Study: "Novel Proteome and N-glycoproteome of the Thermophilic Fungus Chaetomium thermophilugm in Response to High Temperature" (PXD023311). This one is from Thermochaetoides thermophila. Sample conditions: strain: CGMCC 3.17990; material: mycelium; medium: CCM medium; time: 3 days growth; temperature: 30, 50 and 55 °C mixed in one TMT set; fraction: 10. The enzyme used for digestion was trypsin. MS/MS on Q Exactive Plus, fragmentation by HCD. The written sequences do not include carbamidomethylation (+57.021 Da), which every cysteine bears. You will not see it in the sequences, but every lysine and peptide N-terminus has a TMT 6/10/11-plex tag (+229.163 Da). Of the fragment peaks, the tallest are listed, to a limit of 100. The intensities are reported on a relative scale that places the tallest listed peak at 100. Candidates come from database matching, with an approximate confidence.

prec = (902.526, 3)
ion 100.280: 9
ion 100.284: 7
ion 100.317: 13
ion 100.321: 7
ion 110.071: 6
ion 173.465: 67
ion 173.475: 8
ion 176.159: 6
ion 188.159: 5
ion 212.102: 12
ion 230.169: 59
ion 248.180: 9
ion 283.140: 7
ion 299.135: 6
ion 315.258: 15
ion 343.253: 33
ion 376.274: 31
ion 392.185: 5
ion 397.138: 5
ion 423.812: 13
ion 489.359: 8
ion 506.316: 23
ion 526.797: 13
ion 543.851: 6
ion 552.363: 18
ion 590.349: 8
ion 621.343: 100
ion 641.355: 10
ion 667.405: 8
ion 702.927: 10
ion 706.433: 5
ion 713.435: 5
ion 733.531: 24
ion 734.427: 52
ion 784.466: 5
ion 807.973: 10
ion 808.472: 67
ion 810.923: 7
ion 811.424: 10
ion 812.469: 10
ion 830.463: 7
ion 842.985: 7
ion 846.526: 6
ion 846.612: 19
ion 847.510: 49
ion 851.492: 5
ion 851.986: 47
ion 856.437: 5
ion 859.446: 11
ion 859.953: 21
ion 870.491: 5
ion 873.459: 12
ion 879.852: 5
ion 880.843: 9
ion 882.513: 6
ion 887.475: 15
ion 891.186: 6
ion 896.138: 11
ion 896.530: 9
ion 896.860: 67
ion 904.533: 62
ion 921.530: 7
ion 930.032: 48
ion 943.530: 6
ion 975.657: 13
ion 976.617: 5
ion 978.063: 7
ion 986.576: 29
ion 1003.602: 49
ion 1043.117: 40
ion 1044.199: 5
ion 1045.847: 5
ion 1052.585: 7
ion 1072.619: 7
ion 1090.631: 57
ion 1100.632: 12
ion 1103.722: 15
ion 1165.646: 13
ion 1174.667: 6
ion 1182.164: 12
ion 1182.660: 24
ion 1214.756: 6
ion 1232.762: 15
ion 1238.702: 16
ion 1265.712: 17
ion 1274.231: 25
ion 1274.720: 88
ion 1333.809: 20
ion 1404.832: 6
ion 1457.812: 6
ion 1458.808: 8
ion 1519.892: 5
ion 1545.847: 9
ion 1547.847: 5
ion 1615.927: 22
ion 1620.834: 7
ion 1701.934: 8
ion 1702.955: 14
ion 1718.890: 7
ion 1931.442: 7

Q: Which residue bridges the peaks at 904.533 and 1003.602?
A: Observed difference: 99.069. Matching residue: valine (V). Residue mass: 99.068.

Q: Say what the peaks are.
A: 376.274 (y1 +K); 733.531 (y2 +K); 846.612 (y3 +L); 423.812 (y3++); 975.657 (y4 +E); 1103.722 (y5 +Q); 552.363 (y5++); 1232.762 (y6 +E); 1333.809 (y7 +T); 667.405 (y7++); 1404.832 (y8 +A); 702.927 (y8++); 1615.927 (y10 +PN); 808.472 (y10++); 1702.955 (y11 +S); 851.986 (y11++); 930.032 (y13++ +GV); 986.576 (y14++ +L); 1043.117 (y15++ +I); 1100.632 (y16++ +D); 1182.164 (y17++ +Y); 343.253 (b1 +L); 506.316 (b2 +Y); 621.343 (b3 +D); 734.427 (b4 +I); 847.510 (b5 +L); 904.533 (b6 +G); 1003.602 (b7 +V); 1090.631 (b8 +S); 1165.646 (b17++); 543.851 (y5-NH3++); 1214.756 (y6-H2O); 842.985 (y11-H2O++); 921.530 (y13-NH3++); 978.063 (y14-NH3++); 1072.619 (b8-H2O); 315.258 (a1); 706.433 (a4); 896.530 (prec-H2O+++); 212.102 (int PN); 283.140 (int PNA); 299.135 (int SPN); 230.169 (cleaved tag); 1182.660 (y17++ isotope)

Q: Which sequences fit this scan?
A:
  LYDILGVSPNATEQELKK - 99%

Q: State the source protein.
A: Mitochondrial protein import protein mas5-like protein (CTHT_0067190, G0SGQ5, Chaetomium thermophilum), residues 7 to 24.

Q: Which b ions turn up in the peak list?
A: b1, b2, b3, b4, b5, b6, b7, b8 and b17.